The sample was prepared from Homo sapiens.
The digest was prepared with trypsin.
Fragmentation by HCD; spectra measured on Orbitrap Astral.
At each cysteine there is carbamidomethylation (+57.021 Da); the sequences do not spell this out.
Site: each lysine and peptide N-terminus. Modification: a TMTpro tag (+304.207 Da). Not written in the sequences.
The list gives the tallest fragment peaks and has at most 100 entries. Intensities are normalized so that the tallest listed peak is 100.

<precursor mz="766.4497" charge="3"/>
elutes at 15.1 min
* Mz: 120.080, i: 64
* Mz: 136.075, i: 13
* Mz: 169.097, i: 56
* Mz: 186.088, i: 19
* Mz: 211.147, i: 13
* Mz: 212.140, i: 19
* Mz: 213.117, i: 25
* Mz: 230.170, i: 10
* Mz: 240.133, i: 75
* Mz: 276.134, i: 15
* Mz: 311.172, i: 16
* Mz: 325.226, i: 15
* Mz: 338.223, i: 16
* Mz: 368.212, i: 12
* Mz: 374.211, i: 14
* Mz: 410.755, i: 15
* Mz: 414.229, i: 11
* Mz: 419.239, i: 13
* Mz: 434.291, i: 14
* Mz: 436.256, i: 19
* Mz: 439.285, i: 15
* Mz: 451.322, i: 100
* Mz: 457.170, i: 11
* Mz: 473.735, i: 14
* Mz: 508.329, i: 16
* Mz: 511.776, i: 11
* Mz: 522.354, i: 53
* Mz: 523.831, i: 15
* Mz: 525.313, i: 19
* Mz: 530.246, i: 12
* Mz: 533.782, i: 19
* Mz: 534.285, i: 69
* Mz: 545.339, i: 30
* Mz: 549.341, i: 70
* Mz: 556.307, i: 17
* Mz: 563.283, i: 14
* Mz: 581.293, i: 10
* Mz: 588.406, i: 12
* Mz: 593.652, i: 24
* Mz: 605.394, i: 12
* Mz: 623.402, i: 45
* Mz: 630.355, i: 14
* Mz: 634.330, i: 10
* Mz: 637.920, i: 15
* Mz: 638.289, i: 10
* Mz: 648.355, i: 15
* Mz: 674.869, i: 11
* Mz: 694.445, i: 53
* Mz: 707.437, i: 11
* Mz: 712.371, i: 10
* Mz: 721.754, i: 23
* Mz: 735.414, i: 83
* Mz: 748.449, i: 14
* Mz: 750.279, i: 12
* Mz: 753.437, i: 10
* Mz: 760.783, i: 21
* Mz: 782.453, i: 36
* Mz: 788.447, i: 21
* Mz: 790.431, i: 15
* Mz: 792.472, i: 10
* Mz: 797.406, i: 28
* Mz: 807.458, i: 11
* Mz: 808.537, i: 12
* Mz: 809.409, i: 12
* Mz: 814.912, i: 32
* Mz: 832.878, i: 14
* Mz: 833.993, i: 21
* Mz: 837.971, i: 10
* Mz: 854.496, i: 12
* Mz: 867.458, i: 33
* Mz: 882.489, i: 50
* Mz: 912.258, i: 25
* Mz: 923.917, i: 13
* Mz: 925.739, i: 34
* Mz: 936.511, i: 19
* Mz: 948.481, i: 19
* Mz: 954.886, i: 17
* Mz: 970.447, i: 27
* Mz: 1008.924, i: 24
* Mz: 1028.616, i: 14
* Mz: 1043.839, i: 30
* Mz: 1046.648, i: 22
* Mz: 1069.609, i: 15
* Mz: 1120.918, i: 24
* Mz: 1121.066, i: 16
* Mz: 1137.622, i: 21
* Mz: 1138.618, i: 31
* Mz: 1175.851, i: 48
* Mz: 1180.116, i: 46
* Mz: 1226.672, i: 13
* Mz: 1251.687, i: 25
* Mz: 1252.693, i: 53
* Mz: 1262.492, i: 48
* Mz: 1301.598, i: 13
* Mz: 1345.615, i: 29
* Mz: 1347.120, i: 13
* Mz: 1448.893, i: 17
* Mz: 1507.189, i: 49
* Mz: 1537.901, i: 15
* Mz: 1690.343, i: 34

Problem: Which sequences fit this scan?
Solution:
  MLWFQGAIPAAIATAK, firm

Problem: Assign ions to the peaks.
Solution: {"120.08": "Imm-F", "240.13": "internal-PAA", "434.29": "y1-NH3", "436.26": "b1", "451.32": "y1", "522.35": "y2", "523.83": "y8^2", "549.34": "b2", "605.39": "y3-H2O", "623.40": "y3", "694.45": "y4", "707.44": "a3", "735.41": "b3", "760.78": "precursor-NH3^3", "854.50": "a4", "882.49": "b4", "1046.65": "y8", "1138.62": "b7", "1251.69": "b8"}